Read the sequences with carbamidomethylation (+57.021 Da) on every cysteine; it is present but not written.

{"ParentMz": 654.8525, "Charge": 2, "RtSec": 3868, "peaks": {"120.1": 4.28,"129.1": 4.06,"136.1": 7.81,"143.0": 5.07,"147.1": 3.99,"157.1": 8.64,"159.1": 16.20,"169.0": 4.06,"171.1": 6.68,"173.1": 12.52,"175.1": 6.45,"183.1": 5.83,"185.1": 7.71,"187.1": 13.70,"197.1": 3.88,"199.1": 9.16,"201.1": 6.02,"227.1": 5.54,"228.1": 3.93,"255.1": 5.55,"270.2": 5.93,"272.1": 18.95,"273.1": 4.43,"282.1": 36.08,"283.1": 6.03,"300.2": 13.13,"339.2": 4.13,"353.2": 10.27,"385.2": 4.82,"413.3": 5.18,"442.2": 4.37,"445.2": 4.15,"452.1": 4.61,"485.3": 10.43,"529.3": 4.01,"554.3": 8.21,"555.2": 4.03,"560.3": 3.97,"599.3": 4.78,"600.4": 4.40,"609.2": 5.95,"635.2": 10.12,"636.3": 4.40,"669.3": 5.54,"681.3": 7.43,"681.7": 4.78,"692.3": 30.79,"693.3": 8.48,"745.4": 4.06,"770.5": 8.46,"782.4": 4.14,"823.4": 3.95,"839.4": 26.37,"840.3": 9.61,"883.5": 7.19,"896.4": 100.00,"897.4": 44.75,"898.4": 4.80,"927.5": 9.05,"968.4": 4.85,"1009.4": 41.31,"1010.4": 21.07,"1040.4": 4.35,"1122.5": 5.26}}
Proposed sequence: VSLLGFGSFEPR
Confidence in the match: 50%
Other contenders: VSILGFGSFEPR - 50%
Precursor neutral mass: 1307.690 Da
Ions assigned, taking the likeliest candidate:
m/z 120.1: Imm-F
m/z 157.1: y_1-H2O
m/z 159.1: a_2
m/z 169.0: b_2-H2O
m/z 175.1: y_1
m/z 187.1: b_2
m/z 255.1: y_2-NH3
m/z 272.1: y_2 or a_3
m/z 282.1: b_3-H2O
m/z 300.2: b_3
m/z 385.2: a_4
m/z 413.3: b_4
m/z 442.2: a_5
m/z 599.3: b_6-H2O
m/z 635.2: y_5
m/z 636.3: y_5 M+1
m/z 692.3: y_6
m/z 693.3: y_6 M+1
m/z 839.4: y_7
m/z 840.3: y_7 M+1
m/z 896.4: y_8
m/z 897.4: y_8 M+1
m/z 1009.4: y_9
m/z 1010.4: y_9 M+1
m/z 1122.5: y_10

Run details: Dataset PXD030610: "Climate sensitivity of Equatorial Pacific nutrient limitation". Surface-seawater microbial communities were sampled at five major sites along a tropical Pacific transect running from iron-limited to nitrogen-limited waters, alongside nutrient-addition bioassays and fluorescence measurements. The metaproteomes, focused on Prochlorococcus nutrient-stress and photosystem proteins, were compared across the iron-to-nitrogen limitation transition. Experimental condition: organism: marine plankton community; material: filtered near-surface seawater particles. The proteins had been digested by trypsin. MS/MS acquired on Orbitrap Fusion. The fragment scans are low resolution (about ±0.5 m/z).